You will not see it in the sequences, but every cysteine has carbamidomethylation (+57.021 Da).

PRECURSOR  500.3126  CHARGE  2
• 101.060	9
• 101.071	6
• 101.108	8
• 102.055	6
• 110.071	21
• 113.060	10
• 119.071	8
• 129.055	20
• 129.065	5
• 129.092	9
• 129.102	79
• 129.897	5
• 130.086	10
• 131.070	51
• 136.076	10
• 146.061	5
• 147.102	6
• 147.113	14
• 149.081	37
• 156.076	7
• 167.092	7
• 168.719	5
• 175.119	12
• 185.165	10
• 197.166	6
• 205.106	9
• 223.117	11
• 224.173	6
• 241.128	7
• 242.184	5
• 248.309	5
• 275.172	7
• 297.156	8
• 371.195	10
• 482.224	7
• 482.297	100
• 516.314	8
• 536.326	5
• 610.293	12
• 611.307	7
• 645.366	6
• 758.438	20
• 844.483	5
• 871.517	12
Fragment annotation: {"101.07": "Q immonium", "101.11": "a1", "102.06": "E immonium", "129.10": "y1-H2O", "130.09": "y1-NH3", "147.11": "y1", "224.17": "b2-H2O", "242.18": "b2", "275.17": "y3", "516.31": "y5", "645.37": "y6", "758.44": "y7", "871.52": "y8"}
Putative peptide: KLIELQAGK
Assignment confidence: 90%
Modified residues: none
Calculated mass: 998.6124 Da
Precursor error: -1.8 ppm
Share of listed intensity explained: 31%
Neutral mass: 998.611 Da

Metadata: The sample comes from Homo sapiens. Experimental condition: material: cultured cells incubated with human plasma; treatment: human plasma and biotin (TurboID proximity labeling); extract: streptavidin pull-down of biotinylated proteins. Protease used: trypsin. Instrument: Q Exactive, HCD.